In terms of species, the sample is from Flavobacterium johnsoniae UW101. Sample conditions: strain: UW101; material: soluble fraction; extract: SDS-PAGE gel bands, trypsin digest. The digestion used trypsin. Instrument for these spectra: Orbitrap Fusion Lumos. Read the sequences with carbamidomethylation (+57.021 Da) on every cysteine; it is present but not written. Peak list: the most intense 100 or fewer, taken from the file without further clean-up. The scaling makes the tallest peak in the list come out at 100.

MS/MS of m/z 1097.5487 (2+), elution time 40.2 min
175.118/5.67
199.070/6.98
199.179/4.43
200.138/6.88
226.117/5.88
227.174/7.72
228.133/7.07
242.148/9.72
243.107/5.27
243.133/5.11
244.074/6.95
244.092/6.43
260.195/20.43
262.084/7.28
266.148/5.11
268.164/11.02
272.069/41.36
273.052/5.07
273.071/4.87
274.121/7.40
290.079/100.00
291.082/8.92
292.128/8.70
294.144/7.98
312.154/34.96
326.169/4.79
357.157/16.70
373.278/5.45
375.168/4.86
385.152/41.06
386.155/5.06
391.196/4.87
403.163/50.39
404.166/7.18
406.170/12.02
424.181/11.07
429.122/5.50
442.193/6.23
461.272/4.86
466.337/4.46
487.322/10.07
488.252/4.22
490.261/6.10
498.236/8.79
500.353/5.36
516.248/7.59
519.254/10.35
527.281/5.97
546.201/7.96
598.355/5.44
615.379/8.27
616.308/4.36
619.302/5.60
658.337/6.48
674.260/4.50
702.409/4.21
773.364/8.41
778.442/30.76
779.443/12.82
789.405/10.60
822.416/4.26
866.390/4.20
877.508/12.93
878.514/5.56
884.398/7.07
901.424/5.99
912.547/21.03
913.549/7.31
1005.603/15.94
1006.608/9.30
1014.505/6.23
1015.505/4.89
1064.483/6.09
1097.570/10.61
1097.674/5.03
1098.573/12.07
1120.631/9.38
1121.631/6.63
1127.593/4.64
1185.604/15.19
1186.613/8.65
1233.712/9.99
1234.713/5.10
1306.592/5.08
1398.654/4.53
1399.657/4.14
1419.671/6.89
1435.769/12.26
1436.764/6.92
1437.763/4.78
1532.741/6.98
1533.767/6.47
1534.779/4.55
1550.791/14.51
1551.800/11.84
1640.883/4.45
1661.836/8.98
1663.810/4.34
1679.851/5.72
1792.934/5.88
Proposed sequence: ECILQDSDLDKVYQNIIK
Confidence: 99%
Not ruled out: none in contention
Theoretical neutral mass: 2193.0987 Da; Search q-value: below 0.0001; Protein: Hypothetical lipoprotein (Fjoh_4302, A5FBV5); Organism: Flavobacterium johnsoniae; Precursor neutral mass: 2193.083 Da; Residues whose order the peaks leave open: E1-C2, S7-D8, I17-K18
Peak assignments: 260.195 y2 | 373.278 y3 | 487.322 y4 | 615.379 y5 | 778.442 y6 | 877.508 y7 | 1005.603 y8 | 1120.631 y9 | 1233.712 y10 | 1435.769 y12 | 1550.791 y13 | 290.079 b2 | 403.163 b3 | 516.248 b4 | 598.355 y5-NH3 | 1533.767 y13-NH3 | 1661.836 y14-NH3 | 272.069 b2-H2O | 385.152 b3-H2O | 498.236 b4-H2O | 1398.654 b12-H2O | 262.084 a2 | 375.168 a3 | 488.252 a4 | 199.179 int(IL-CO) | 200.138 int(NI-CO) | 227.174 int(IL) | 228.133 int(NI) | 242.148 int(LQ) | 243.107 int(QN) | 244.092 int(QD) | 274.121 int(CI) | 292.128 int(YQ) | 391.196 int(VYQ) | 406.170 int(YQN) | 519.254 int(YQNI) | 273.071 b2-H2O iso1 | 291.082 b2 iso1 | 386.155 b3-H2O iso1 | 404.166 b3 iso1 | 779.443 y6 iso1 | 878.514 y7 iso1 | 1006.608 y8 iso1 | 1121.631 y9 iso1 | 1234.713 y10 iso1 | 1399.657 b12-H2O iso1 | 1436.764 y12 iso1 | 1437.763 y12 iso2 | 1534.779 y13-NH3 iso1 | 1551.800 y13 iso1
Likely also present: GPLLLEVNSSPGLEGIEGATNK [z=2] - 268.164 b3 | 490.261 y5 | 619.302 y6 | 789.405 y8 | 1185.604 y12